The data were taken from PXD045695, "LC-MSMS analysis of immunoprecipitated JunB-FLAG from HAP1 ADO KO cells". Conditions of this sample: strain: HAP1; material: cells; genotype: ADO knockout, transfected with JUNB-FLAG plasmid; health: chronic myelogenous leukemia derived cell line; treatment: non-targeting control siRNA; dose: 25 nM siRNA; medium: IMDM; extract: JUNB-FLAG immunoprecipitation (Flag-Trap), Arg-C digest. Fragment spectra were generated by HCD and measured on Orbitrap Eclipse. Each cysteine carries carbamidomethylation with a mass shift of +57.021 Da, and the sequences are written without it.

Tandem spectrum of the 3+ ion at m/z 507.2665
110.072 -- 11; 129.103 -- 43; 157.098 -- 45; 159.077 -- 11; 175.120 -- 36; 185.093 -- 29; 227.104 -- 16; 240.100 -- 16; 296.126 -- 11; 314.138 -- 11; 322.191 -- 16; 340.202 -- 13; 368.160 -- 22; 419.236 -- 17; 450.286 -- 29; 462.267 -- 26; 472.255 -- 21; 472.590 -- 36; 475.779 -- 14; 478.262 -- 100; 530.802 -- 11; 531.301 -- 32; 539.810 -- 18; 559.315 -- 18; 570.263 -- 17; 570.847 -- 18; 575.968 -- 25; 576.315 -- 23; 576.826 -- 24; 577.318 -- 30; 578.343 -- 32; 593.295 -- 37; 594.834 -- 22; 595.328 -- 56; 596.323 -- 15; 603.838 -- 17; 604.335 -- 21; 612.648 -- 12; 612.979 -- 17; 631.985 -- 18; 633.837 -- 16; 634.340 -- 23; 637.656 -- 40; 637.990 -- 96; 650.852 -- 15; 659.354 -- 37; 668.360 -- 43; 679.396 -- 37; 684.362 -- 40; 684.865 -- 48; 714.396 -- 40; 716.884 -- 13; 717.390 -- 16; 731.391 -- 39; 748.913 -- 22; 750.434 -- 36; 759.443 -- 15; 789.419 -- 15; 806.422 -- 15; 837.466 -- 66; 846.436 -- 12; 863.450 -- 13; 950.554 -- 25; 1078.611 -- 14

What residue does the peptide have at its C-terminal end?
Arginine (R).

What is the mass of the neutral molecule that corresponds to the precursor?
The value is 1518.778 Da, the product of (m/z − 1.00728) and 3.

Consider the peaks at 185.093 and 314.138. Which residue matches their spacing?
The difference is 129.045, which corresponds to glutamate (E), residue mass 129.043.

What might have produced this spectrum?
#1 SPEQQLSATQKFR 0.99

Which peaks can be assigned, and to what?
478.262 y12(3+)
837.466 y7
595.328 y10-17(2+)
157.098 a2
668.360 y11(2+)
659.354 y11-18(2+)
679.396 y5
750.434 y6
175.120 y1
531.301 y9-17(2+)
578.343 y4
185.093 b2
450.286 y3
950.554 y8
594.834 y10-18(2+)
604.335 y10(2+) M+1
539.810 y9(2+)
419.236 y7(2+)
603.838 y10(2+)
717.390 y12(2+) M+1
322.191 y2
1078.611 y9
475.779 y8(2+)
340.202 y5(2+)
716.884 y12(2+)
314.138 b3
296.126 b3-18
530.802 y9-18(2+)